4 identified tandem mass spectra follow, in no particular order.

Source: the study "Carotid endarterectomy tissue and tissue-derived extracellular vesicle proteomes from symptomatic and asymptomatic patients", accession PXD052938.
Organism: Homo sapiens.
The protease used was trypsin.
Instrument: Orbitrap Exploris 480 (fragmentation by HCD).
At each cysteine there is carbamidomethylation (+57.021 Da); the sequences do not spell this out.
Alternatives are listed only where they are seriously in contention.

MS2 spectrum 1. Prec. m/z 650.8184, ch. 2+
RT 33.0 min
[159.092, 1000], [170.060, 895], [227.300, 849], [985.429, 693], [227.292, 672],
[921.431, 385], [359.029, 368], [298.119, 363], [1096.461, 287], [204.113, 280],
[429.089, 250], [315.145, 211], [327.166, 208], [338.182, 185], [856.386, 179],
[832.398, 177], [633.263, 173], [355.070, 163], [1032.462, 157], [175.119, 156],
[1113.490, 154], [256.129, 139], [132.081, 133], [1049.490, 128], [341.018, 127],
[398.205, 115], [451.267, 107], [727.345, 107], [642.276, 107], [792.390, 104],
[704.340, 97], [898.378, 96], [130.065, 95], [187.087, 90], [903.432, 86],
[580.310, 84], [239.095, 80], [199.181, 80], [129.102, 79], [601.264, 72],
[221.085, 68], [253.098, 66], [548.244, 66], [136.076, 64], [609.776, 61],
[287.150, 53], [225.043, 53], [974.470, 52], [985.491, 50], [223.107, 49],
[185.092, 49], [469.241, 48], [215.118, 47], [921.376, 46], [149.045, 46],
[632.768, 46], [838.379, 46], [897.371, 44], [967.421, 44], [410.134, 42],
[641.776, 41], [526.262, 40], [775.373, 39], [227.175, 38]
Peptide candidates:
- [Acetyl]-AAAAAAGAGPEM[Oxidation]VR | 0.90
Cleavages seen: 8 of 13 | Protein match: Mitogen-activated protein kinase 1 (MAPK1, P28482) | Position in protein: 2-15 | Observed mass: 1299.622 Da
What each peak is:
y1: 175.12
b2: 185.09
b3: 256.13
b4: 327.17
b5: 398.21
b6: 469.24
b7: 526.26
y6: 704.34
y7: 775.37
y8: 832.40
y9: 903.43
y10: 974.47
Likely interfering peptide: WQEEM[Oxidation]ELYR (2+, m/z 650.29): b2 315.15, y2 338.18, y3 451.27, y4 580.31, y5 727.35, y6 856.39, y7 985.43, y8 1113.49

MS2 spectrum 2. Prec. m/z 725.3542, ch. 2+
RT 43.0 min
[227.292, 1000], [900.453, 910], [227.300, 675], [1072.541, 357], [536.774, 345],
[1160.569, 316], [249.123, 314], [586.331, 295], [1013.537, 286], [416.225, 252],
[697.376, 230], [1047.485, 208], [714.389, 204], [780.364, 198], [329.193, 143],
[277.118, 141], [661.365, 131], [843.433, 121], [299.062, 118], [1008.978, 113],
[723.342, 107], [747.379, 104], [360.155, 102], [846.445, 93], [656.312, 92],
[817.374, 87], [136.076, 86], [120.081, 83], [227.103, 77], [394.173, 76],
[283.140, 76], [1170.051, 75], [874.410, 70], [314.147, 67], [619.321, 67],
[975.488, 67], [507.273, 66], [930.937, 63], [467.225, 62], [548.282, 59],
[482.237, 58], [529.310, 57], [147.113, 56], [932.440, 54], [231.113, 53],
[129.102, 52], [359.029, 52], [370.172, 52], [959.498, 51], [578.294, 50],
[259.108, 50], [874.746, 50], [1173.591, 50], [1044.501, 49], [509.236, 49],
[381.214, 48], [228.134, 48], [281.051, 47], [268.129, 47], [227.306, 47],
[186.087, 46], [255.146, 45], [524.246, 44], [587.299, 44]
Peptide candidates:
- EFTPEVQASWQK | 0.99
Cleavages seen: 8 of 11 | Observed mass: 1448.694 Da
What each peak is:
immonium F: 120.08
y1-H2O: 129.10
y1: 147.11
a2: 249.12
b2-H2O: 259.11
b2: 277.12
b3-H2O: 360.16
y9++: 536.77
y4: 548.28
y10-H2O++: 578.29
y10++: 587.30
y5: 619.32
y6: 747.38
y7: 846.45
y8: 975.49
y9: 1072.54
y10: 1173.59

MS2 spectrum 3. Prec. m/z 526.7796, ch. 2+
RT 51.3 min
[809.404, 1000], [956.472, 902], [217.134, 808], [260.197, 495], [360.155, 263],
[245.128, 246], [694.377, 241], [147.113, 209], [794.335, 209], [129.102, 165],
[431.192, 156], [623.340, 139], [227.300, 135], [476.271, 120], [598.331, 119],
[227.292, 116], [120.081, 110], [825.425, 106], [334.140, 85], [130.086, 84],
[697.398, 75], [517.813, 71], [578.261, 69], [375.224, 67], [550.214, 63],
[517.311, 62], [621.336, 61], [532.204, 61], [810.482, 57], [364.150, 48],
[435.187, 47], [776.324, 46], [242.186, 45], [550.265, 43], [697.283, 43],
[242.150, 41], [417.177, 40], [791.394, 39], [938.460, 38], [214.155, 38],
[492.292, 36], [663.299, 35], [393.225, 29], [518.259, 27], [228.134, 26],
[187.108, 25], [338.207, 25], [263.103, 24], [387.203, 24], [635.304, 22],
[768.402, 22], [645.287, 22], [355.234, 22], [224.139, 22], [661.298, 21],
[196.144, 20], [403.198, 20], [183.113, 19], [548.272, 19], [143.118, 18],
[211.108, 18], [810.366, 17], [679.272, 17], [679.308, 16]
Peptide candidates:
- LNGFEVFAR | 0.90
Cleavages seen: 5 of 8 | Protein match: Integrin alpha-V (ITGAV, P06756) | Position in protein: 361-369 | Observed mass: 1051.545 Da
What each peak is:
immonium F: 120.08
b2-NH3: 211.11
b2: 228.13
y3: 393.23
y4: 492.29
y5: 621.34
y6: 768.40
y7: 825.43

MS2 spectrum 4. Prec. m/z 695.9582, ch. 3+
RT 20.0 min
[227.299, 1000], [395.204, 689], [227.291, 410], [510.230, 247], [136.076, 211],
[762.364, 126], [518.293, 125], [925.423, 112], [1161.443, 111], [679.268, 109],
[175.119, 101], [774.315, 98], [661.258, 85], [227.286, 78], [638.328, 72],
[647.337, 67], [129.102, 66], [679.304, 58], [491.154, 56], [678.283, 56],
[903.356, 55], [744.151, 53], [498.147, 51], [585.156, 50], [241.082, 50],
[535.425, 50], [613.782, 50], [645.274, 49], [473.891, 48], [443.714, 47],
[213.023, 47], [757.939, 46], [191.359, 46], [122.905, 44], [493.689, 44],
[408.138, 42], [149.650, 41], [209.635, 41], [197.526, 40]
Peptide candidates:
- KEEEEEEEEYDEGSNLK | 0.90
Cleavages seen: 7 of 16 | Protein match: Malectin (MLEC, Q14165) | Position in protein: 230-246 | Observed mass: 2084.853 Da
What each peak is:
y1-H2O: 129.10
immonium Y: 136.08
int EYD: 408.14
y5: 518.29
b5: 645.27
y6: 647.34
y7: 762.36
b6: 774.32
b7: 903.36
y8: 925.42
b9: 1161.44